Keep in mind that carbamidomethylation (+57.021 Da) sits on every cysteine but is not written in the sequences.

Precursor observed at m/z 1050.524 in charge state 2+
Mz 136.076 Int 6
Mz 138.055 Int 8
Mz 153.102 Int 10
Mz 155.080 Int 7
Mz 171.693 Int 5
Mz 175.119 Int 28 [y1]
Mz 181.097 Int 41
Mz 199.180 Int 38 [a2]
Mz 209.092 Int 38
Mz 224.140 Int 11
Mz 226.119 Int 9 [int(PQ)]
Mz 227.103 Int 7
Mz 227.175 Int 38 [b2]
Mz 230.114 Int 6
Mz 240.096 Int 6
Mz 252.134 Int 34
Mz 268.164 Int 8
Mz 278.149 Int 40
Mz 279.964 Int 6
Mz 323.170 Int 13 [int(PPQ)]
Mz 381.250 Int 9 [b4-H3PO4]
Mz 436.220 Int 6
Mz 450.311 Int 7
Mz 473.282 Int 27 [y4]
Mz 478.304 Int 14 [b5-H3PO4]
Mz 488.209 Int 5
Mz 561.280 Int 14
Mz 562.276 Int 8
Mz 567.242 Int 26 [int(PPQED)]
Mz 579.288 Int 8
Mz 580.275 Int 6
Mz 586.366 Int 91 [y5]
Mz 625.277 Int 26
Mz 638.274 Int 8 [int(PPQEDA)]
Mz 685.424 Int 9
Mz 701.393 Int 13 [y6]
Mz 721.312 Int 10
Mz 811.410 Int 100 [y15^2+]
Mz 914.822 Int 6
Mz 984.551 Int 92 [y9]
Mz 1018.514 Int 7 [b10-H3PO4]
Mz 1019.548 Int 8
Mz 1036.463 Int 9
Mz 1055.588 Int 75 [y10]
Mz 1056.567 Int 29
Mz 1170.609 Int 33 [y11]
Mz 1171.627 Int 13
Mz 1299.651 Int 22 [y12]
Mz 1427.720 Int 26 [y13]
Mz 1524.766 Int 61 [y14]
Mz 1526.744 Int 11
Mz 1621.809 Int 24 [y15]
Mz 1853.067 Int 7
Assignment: ILAT[+79.9663]PPQEDAPSVDIANIR
Probability: 99%
Competing matches: none in contention
Mods: phosphorylation on T4
Elemental formula: C88H147N24O33P
Explained intensity: 64%
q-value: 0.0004
From protein: Transketolase (Tkt, P40142)
Protein positions: 284-302
Species: Mus musculus

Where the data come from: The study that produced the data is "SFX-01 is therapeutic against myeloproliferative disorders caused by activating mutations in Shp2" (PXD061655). Taxonomy: Mus musculus. Conditions of this sample: material: CD11b+ myeloid bone marrow cells; genotype: Ptpn11 D61G heterozygous; time: 2 h; medium: serum-free medium; extract: TiO2-enriched phosphopeptides. enzyme=trypsin. MS/MS acquired on Q Exactive.